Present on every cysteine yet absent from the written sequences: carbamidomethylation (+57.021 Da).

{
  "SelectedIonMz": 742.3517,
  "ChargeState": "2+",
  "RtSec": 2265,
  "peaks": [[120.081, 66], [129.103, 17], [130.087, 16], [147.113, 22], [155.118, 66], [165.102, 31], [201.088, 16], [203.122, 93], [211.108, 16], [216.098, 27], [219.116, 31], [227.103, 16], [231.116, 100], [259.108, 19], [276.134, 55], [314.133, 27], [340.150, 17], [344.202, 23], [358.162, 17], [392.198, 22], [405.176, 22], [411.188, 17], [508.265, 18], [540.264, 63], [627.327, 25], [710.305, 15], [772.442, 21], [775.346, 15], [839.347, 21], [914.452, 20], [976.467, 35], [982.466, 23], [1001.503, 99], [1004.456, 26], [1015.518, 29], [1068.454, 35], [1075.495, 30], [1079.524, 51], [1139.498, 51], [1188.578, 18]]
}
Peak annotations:
147.113: y1
627.327: y5
982.466: y8
1079.524: y9
540.264: y9++
276.134: b2
405.176: b3
129.103: y1-H2O
130.087: y1-NH3
1015.518: y9-CH4SO
508.265: y9-CH4SO++
259.108: b2-NH3
710.305: b6-H2O
839.347: b7-H2O
120.081: immonium F
Putative peptide: FQEPPEEPM[+15.9949]VHK
Estimated probability: 0.90
Modifications: oxidation on M9
Molecular formula: C66H98N16O21S
Bond coverage: 5 of 11
Protein: Limpet, isoform K (Lmpt, Q7KUQ6)
Neutral mass: 1482.689 Da
Order not shown by the fragments: F1-Q2, P5-E7, P8-H11

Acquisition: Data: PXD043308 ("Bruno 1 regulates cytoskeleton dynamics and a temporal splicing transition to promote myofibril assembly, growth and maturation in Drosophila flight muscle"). Origin (species): Drosophila melanogaster. Sample details: material: flight muscle. Digested with trypsin. Spectra from Q Exactive HF, fragmentation method HCD.